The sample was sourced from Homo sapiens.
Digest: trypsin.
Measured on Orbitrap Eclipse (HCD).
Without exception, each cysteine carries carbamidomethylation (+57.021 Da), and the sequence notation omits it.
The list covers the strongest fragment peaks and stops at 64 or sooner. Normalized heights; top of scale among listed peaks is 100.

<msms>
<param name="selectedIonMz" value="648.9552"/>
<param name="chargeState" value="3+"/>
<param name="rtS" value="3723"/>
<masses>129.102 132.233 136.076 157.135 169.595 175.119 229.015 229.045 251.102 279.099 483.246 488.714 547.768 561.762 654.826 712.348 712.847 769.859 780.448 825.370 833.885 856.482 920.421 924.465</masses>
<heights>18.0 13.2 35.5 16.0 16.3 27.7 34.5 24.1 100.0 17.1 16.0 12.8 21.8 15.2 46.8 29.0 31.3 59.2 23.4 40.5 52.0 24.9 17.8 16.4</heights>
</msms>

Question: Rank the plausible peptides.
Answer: DYQDDTLELYNREDR
Assignment confidence: 99%

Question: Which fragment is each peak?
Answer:
136.076,Y immonium
175.119,y1
251.102,a2
279.099,b2
483.246,y7²⁺
547.768,y8²⁺
654.826,y10²⁺
712.348,y11²⁺
712.847,y11²⁺ isotope
769.859,y12²⁺
825.370,y13-NH3²⁺
833.885,y13²⁺